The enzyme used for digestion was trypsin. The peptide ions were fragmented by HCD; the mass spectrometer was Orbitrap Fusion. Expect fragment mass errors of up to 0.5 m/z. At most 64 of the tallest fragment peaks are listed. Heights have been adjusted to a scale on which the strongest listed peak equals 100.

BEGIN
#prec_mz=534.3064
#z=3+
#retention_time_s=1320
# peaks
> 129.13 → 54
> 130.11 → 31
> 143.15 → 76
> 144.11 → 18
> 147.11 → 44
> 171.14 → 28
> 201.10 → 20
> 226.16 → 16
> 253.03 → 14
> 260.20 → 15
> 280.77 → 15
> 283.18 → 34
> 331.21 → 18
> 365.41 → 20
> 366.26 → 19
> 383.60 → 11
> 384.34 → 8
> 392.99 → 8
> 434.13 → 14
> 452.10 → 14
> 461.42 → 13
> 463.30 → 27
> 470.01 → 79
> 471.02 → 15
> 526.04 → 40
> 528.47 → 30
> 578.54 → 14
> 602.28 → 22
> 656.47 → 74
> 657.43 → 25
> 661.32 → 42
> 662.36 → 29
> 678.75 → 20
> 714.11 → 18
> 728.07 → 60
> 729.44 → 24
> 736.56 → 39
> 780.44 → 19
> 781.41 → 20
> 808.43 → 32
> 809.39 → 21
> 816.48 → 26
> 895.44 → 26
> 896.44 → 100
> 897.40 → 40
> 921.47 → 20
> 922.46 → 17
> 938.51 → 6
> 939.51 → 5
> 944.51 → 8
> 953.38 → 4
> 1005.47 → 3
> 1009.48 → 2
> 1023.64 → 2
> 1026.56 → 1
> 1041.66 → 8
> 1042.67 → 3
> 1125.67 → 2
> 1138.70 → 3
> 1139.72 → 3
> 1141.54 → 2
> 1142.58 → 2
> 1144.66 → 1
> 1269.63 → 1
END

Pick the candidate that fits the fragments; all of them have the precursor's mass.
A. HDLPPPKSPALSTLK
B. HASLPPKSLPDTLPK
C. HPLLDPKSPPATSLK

HDLPPPKSPALSTLK, choice A. Looking at matched b and y ions, we get 16 for A, 3 for B and 5 for C.

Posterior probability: 99%
Assigned peaks: y1-H2O (129.13), y1 (147.11), b2 (253.03), y2 (260.20), b5++ (280.77), y7++ (365.41), b7-H2O++ (384.34), b4 (463.30), prec-H2O+++ (528.47), b14++ (728.07), y7 (729.44), y8 (816.48), y9 (944.51), y10 (1041.66), y10 iso1 (1042.67), a11 (1125.67), y11 (1138.70)